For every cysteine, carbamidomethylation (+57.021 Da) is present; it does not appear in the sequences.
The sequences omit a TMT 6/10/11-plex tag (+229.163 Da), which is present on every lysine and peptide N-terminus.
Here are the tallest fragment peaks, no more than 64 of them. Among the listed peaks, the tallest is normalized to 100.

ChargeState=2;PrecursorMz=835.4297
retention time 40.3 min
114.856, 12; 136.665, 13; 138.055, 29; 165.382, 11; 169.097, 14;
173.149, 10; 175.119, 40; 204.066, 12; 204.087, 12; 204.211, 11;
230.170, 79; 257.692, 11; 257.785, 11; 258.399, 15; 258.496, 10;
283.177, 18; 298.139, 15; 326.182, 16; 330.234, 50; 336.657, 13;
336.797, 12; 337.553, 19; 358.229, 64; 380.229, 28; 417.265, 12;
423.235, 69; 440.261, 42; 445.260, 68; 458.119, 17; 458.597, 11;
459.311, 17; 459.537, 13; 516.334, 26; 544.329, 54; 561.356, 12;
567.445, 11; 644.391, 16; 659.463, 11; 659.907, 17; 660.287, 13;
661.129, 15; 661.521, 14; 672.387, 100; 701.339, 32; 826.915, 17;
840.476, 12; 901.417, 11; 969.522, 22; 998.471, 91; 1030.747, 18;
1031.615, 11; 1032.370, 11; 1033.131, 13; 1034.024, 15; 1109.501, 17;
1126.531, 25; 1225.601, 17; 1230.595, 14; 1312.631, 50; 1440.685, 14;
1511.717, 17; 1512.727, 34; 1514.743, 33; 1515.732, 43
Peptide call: QSVQPAETCPPAR, secure, 99%
Modified residues: only the fixed ones; Chemical formula: C67[13C]4H117N20[15N]O23S; Error: -0.5 ppm; Matched intensity: 62%; Cleavages seen: 9 of 12; Source protein: Lysine-specific demethylase 5B (Kdm5b, Q80Y84); Protein positions: 217-229; Organism: Mus musculus
Explained peaks: 169.10 PA internal, 175.12 y1, 230.17 tag ion, 298.14 PAE internal, 326.18 y3-NH3, 330.23 a1, 358.23 b1, 417.27 a2, 423.24 y4-NH3, 440.26 y4, 445.26 b2, 516.33 a3, 544.33 b3, 644.39 a4, 672.39 b4, 701.34 y6, 826.92 parent-NH3++, 840.48 b6, 901.42 y8, 969.52 b7, 998.47 y9, 1109.50 y10-NH3, 1126.53 y10, 1225.60 y11, 1230.60 b9, 1312.63 y12

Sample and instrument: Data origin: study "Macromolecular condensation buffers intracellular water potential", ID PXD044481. Organism of origin: Mus musculus. Recorded for this sample: material: primary lung fibroblasts; tmt channels: control, hypoosmotic, hyperosmotic, low temperature, high temperature (duplicates) mixed in one run. Digestion protease: trypsin. Mass spectrometer: Q Exactive. Fragmentation method: HCD.